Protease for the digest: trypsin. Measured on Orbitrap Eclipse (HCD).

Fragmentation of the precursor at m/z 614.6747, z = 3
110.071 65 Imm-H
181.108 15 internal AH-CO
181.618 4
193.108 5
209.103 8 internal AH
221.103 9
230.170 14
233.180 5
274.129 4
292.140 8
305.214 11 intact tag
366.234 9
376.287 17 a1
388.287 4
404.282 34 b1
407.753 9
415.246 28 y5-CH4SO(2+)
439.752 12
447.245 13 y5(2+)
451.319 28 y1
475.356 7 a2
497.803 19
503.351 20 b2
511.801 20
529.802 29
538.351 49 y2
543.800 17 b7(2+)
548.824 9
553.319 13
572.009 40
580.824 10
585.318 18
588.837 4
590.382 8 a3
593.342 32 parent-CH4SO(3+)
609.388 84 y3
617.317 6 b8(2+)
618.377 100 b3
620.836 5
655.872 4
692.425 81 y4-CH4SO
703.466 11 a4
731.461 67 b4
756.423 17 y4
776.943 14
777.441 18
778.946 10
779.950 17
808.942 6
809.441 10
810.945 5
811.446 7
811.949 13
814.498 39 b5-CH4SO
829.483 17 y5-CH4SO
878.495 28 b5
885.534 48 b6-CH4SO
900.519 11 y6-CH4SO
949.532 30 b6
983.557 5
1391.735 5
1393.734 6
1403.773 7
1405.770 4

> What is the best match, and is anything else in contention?
#1 (+304.21)-VVDLM(+15.99)AHM(+15.99)ASK(+304.21) - 99%